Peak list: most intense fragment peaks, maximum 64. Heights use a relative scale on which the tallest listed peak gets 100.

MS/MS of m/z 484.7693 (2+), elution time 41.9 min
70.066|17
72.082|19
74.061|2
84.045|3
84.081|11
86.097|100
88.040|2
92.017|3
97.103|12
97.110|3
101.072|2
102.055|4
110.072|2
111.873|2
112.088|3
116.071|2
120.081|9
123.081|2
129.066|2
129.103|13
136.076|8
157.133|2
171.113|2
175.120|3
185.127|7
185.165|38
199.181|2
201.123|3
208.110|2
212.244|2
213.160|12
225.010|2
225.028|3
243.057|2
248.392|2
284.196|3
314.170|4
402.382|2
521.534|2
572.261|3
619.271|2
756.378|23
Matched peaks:
imm(L/I): 86.097
a2: 185.165
y6: 756.378
imm(V): 72.082
b2: 213.160
y1: 185.127
y2: 314.170
imm(E): 102.055
b3: 284.196
y4: 572.261
imm(E-18): 84.045
int VA: 171.113
Top candidate: IVALEEER(+10)
Estimated confidence: fairly confident
Chemical formula: C35[13C]6H71N7[15N]4O15
Precursor mass error: +2.8 ppm
Explained intensity: 64%
Precursor neutral mass: 967.524 Da

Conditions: Proteolytic enzyme: trypsin. The instrument was Q Exactive Plus, and the fragmentation method was HCD.